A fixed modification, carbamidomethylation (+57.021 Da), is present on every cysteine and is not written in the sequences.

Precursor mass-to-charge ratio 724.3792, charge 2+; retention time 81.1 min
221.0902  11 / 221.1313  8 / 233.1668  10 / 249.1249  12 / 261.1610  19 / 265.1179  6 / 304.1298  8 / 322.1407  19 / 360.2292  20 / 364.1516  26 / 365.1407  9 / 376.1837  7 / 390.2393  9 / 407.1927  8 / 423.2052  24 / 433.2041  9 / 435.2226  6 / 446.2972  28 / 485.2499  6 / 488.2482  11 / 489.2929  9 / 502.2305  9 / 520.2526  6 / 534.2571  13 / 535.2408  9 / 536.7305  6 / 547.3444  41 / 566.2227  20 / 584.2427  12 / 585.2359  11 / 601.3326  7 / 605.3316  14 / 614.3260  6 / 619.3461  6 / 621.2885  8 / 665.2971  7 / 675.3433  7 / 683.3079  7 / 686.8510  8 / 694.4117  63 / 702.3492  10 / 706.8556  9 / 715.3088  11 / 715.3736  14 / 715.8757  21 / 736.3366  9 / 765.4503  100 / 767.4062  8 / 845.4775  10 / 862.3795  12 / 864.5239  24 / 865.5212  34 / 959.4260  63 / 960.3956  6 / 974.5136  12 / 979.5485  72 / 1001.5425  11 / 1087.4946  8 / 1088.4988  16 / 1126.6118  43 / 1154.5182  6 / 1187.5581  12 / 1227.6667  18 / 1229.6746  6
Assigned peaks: y4 = 446.2972 | y5 = 547.3444 | y6 = 694.4117 | y7 = 765.4503 | y8 = 864.5239 | y9 = 979.5485 | y10 = 1126.6118 | y11 = 1227.6667 | y11^2 = 614.3260 | b2 = 221.0902 | b3 = 322.1407 | b5 = 584.2427 | b6 = 683.3079 | y11-H2O^2 = 605.3316 | y12-H2O^2 = 686.8510 | b3-H2O = 304.1298 | b5-H2O = 566.2227 | b6-H2O = 665.2971 | b7-H2O = 736.3366 | parent-H2O^2 = 715.3736 | parent-NH3^2 = 715.8757 | internal-TF = 249.1249 | internal-YT = 265.1179 | internal-TFD = 364.1516 | internal-AFTS = 407.1927 | internal-FTSV = 435.2226
Proposed peptide: GYTFDVAFTSVLK - 99%
Theoretical neutral mass: 1446.7395 Da
Error: +3.0 ppm
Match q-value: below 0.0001

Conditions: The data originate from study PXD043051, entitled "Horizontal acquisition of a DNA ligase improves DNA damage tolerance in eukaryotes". The biological source of the sample is Adineta vaga. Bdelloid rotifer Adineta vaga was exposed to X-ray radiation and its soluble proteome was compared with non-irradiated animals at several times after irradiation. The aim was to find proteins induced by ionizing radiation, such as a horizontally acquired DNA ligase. Recorded for this sample: material: whole animal soluble protein extract. Digestion was done with trypsin. Instrument used: timsTOF Pro.